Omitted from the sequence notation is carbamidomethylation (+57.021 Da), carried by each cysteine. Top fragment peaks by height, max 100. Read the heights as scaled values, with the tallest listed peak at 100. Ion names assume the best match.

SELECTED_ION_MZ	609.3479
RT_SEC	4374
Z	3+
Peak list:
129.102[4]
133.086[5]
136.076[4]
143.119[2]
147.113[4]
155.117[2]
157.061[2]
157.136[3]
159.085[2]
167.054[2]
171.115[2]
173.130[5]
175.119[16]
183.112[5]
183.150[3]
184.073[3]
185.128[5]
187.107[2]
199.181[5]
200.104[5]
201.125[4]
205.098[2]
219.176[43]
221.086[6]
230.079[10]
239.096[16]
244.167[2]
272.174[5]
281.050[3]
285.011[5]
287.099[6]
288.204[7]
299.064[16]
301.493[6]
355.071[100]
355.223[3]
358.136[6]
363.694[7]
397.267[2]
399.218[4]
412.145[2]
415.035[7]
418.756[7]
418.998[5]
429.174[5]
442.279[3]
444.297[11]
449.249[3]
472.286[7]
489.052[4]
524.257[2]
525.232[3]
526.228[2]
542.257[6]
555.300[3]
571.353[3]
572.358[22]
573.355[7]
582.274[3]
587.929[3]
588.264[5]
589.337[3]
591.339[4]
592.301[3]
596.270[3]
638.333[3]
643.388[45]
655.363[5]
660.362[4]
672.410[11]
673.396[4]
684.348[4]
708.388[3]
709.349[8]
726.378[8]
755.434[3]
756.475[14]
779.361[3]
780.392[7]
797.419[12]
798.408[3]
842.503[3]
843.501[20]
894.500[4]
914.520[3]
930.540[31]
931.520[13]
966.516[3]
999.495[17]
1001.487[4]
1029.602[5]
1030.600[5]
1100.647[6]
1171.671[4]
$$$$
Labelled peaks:
y1: 175.119
y2: 288.204
y3: 444.297
y4: 572.358
y5: 643.388
y6: 756.475
y7: 843.501
y8: 930.540
y9: 1029.602
y10: 1100.647
y11: 1171.671
b2: 230.079
b3: 287.099
b4: 358.136
b5: 429.174
b6: 542.257
b8: 726.378
b9: 797.419
b5-NH3: 412.145
b6-H2O: 524.257
b6-NH3: 525.232
b8-NH3: 709.349
b9-NH3: 780.392
GAA internal: 200.104
y9 13C: 1030.600
Ranking:
1) NDGAAILAAVSSIAQK(fo)IR: probable
Modifications: formylation on K16; Elemental formula: C78H136N24O26; Calculated monoisotopic mass: 1825.0058 Da; Share of listed intensity explained: 37%; Bond coverage: 16 of 17; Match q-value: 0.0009; Taxon: Homo sapiens; Measured neutral mass: 1825.022 Da; Residues whose order the peaks leave open: N1-D2

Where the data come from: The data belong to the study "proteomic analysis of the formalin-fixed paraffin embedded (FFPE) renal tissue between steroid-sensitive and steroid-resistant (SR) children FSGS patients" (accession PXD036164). The analysed material came from Homo sapiens. Conditions of this sample: material: kidney biopsy, formalin-fixed paraffin-embedded; clinical group: focal segmental glomerulosclerosis (children). Cleaved with trypsin. Fragmentation by HCD; spectra measured on Q Exactive HF.